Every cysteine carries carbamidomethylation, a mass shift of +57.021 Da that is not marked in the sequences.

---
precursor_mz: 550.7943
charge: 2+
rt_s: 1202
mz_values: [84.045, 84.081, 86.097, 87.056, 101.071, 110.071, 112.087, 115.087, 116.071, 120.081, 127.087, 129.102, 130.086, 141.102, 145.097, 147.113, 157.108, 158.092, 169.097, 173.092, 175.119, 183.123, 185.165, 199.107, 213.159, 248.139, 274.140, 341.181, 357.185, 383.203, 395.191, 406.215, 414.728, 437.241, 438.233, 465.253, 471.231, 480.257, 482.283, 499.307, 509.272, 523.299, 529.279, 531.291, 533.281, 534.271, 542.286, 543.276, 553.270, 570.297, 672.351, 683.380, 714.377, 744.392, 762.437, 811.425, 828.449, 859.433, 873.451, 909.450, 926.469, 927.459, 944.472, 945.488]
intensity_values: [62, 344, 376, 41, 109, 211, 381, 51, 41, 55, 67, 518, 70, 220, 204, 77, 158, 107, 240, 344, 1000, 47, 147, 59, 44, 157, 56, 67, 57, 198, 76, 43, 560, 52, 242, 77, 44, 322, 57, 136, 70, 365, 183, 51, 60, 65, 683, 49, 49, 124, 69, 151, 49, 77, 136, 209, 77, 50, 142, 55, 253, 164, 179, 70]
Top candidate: RAENVLQDR 0.99
Theoretical neutral mass: 1099.5734 Da
Cleavages seen: 7 of 8
Protein's organism: Dreissena polymorpha
Neutral mass: 1099.574 Da
Residues the ladder does not order: Q7-D8
Annotated peaks:
175.119: y1
542.286: prec-NH3++
112.087: Imm-R-NH3
86.097: Imm-L/I
926.469: b8
944.472: y8
927.459: y8-NH3
157.108: y1-H2O
683.380: b6
873.451: y7
570.297: b5
101.071: Imm-Q
158.092: y1-NH3
744.392: y6
84.045: Imm-E-H2O
357.185: b3
909.450: b8-NH3
531.291: y4
553.270: b5-NH3
471.231: b4
87.056: Imm-N

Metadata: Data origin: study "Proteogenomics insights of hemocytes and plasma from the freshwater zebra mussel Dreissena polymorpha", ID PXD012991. The sample originates from Dreissena polymorpha. Cleaved with trypsin. The instrument used was Q Exactive.